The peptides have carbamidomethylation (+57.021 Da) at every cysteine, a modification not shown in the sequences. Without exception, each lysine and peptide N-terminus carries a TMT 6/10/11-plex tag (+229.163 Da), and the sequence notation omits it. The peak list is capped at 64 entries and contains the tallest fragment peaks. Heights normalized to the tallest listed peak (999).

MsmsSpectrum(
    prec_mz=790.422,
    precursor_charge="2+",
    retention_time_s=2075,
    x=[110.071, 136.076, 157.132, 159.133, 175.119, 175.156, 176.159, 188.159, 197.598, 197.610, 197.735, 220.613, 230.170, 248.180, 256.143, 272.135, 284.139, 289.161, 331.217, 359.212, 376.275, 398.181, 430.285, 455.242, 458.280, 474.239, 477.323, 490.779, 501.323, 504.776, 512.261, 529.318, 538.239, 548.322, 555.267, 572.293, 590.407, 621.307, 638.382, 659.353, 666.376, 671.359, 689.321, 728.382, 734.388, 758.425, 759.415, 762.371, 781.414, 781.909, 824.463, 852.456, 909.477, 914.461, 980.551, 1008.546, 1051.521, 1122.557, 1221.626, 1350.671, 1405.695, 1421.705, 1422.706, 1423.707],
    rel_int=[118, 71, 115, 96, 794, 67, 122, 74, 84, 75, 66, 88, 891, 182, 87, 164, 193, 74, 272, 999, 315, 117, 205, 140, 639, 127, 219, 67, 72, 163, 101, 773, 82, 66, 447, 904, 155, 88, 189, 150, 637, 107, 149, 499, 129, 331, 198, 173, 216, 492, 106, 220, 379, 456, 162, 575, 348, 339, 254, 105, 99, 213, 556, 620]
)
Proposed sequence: EVAHWGVPWNR
Estimated confidence: very strong
PTMs: only the fixed ones
Monoisotopic mass: 1578.8258 Da
Cleavages seen: 9 of 10
Residues whose order the peaks leave open: P8-W9
Assignments:
175.119 → y1
289.161 → y2
572.293 → y4
671.359 → y5
728.382 → y6
914.461 → y7
1051.521 → y8
1122.557 → y9
1221.626 → y10
359.212 → b1
458.280 → b2
529.318 → b3
666.376 → b4
852.456 → b5
909.477 → b6
455.242 → b6++
1008.546 → b7
504.776 → b7++
272.135 → y2-NH3
555.267 → y4-NH3
331.217 → a1
430.285 → a2
501.323 → a3
638.382 → a4
824.463 → a5
980.551 → a7
781.414 → precursor-H2O++
781.909 → precursor-NH3++
256.143 → PW-CO internal
284.139 → PW internal
398.181 → PWN internal
110.071 → H immonium
230.170 → cleaved tag

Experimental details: Sample organism: Oceanidesulfovibrio marinus. Conditions of this sample: run type: fraction series; strain: CS1; material: cells. Digestion of the proteins employed trypsin. MS instrument: Q Exactive Plus | fragmentation: HCD.